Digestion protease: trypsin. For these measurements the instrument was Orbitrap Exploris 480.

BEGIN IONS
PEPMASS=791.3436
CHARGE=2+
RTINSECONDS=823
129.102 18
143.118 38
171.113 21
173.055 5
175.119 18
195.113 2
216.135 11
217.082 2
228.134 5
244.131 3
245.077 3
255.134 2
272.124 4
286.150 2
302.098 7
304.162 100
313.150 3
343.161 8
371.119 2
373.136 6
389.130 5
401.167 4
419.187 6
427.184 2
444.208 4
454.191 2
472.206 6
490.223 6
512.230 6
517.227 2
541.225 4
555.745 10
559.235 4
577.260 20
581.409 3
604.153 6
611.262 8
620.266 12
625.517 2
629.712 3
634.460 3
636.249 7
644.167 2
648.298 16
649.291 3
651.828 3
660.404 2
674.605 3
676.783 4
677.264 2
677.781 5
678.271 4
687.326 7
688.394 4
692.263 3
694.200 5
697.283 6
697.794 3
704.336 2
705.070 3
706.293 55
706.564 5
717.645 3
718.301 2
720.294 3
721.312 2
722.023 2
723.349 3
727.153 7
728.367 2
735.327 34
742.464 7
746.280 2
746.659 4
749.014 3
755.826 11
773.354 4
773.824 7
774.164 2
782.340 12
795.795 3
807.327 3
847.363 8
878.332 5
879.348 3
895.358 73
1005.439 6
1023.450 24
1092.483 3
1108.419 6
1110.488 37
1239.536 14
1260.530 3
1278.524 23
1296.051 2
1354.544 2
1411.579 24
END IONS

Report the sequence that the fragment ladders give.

The 2+ precursor ion, m/z 791.3436, has neutral mass 1580.673 Da.

The y series goes from the C-terminus, and its starting value is water plus a proton (19.018):
y1 175.119: +156.101 = R
y2 304.162: +129.043 = E
y3 419.187: +115.025 = D
y4 490.223: +71.036 = A
y5 577.260: +87.037 = S
y6 648.298: +71.038 = A
y7 735.327: +87.029 = S
y8 895.358: +160.031 = C(+57.02)
y9 1023.450: +128.092 = K
y10 1110.488: +87.038 = S
y11 1239.536: +129.048 = E
y12 1354.544: +115.008 = D
y13 1411.579: +57.035 = G
Between the last y ion and the whole peptide (MH+): 170.10 = a gap (could be A + V, or G + L/I, in either order)

b series | from N-terminus | start H+ (1.007):
b2 171.113: +170.106 = a gap (could be A + V, or G + L/I, in either order)
b3 228.134: +57.021 = G
b4 343.161: +115.027 = D
b5 472.206: +129.045 = E
b6 559.235: +87.029 = S
b7 687.326: +128.091 = K
b8 847.363: +160.037 = C(+57.02)
b10 1005.439: +158.076 = a gap (could be A + S, or G + T, in either order)
b ion 1278.524: +273.085 = a gap, not read here
What is left from the last b ion to MH+ less water: 285.15 = a gap (could be E + R, or V + W, in either order)

That gives <170.106>GDESKC(+57.02)SASADER; these steps do not settle the rest.

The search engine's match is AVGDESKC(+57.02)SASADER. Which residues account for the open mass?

AV accounts for the 170.106 gap (calc. 170.106).
Peptide mass: 1580.674 Da (calculated).

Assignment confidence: 99%
Annotated peaks: a2+ 143.118, b2+ 171.113, internal GD 173.055, y1+ 175.119, internal SK 216.135, internal ES 217.082, b3+ 228.134, internal DE 245.077, internal VGD 272.124, y2-H2O+ 286.150, internal GDE 302.098, y2+ 304.162, b4+ 343.161, internal GDES 389.130, internal VGDE 401.167, y3+ 419.187, a5+ 444.208, b5-H2O+ 454.191, b5+ 472.206, y4+ 490.223, y9++ 512.230, b6-H2O+ 541.225, y10++ 555.745, b6+ 559.235, y5+ 577.260, y11-H2O++ 611.262, y11++ 620.266, y6+ 648.298, y12++ 677.781, b7+ 687.326, y13-H2O++ 697.283, y13++ 706.293, y7-NH3+ 718.301, y7+ 735.327, y14++ 755.826, parent-H2O++ 782.340, b8+ 847.363, y8-NH3+ 878.332, y8+ 895.358, b10+ 1005.439, y9+ 1023.450, y10+ 1110.488, y11+ 1239.536, b13-H2O+ 1260.530, b13+ 1278.524, y12+ 1354.544, y13+ 1411.579